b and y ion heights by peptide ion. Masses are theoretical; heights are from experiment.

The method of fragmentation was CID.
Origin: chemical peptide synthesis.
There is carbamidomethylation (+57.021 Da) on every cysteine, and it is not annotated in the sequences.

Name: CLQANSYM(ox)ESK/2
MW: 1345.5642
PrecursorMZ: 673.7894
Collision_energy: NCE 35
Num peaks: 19
234.1448 8 y2
274.1220 27 b2
337.1467 4 y5++
363.1874 12 y3
380.6627 2 y6++
402.1806 63 b3
473.2177 94 b4
510.2228 29 y4
537.2321 12 y9++
587.2606 27 b5
593.7740 10 y10++
760.3182 43 y6
837.3560 6 b7
874.3611 61 y7
945.3982 100 y8
984.3914 6 b8
1073.4568 92 y9
1113.4340 8 b9
1200.4659 14 b10

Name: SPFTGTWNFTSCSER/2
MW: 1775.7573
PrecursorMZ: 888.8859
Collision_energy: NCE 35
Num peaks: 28
304.1616 2 y2
332.1605 7 b3
391.1936 8 y3
433.2082 11 b4
490.2296 6 b5
551.2242 18 y4
591.2773 9 b6
593.7509 4 y9++
638.2562 49 y5
644.2748 2 y10++
672.7855 2 y11++
723.3093 13 y12++
739.3040 72 y6
777.3566 10 b7
796.8436 39 y13++
845.3699 18 y14++
1000.4153 100 y8
1038.4680 14 b9
1139.5156 11 b10
1186.4946 95 y9
1226.5476 4 b11
1287.5422 41 y10
1344.5637 75 y11
1386.5784 4 b12
1445.6115 48 y12
1473.6104 2 b13
1592.6798 12 y13
1602.6530 6 b14

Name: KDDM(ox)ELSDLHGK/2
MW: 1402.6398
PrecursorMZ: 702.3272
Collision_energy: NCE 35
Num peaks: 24
204.1343 6 y2
244.1292 6 b2
341.1932 21 y3
359.1561 21 b3
454.2773 76 y4
523.2527 3 y9++
569.3042 15 y5
580.7662 6 y10++
600.7637 30 b10++
629.2744 42 b11++
635.2341 9 b5
638.2797 88 y11++
656.3362 36 y6
748.3182 12 b6
769.4203 30 y7
835.3502 6 b7
898.4629 15 y8
950.3771 100 b8
1045.4983 33 y9
1063.4612 45 b9
1160.5253 18 y10
1200.5201 27 b10
1257.5416 6 b11
1275.5521 21 y11